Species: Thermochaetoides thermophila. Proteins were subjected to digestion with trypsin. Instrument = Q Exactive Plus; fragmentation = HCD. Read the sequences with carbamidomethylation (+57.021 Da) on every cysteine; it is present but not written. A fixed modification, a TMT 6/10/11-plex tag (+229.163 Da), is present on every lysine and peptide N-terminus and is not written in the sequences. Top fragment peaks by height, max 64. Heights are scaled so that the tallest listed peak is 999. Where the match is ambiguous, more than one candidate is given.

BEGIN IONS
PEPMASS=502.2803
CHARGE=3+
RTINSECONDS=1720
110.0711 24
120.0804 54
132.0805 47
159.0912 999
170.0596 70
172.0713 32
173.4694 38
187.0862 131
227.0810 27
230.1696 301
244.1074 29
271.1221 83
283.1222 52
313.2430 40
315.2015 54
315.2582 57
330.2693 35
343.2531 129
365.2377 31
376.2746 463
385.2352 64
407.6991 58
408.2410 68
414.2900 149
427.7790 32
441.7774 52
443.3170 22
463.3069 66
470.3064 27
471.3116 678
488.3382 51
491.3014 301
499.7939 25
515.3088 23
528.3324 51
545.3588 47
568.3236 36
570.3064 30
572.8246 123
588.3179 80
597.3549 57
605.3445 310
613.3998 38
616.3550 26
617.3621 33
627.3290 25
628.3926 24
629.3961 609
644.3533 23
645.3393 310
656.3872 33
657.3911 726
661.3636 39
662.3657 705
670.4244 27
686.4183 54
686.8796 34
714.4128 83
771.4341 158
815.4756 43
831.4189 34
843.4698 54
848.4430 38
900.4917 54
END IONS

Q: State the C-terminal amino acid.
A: Lysine, i.e. K.

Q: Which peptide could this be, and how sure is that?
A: LAGWWGNDK
Estimated probability: 99%

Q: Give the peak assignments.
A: 159.0912 W immonium; 172.0713 int GN; 230.1696 cleaved tag; 244.1074 int GW; 315.2582 a1+; 343.2531 b1+; 376.2746 y1+; 414.2900 b2+; 443.3170 a3+; 471.3116 b3+; 491.3014 y2+; 588.3179 y3-NH3+; 605.3445 y3+; 629.3961 a4+; 644.3533 y4-H2O+; 645.3393 y4-NH3+; 657.3911 b4+; 662.3657 y4+; 815.4756 a5+; 831.4189 y5-NH3+; 843.4698 b5+; 848.4430 y5+; 900.4917 b6+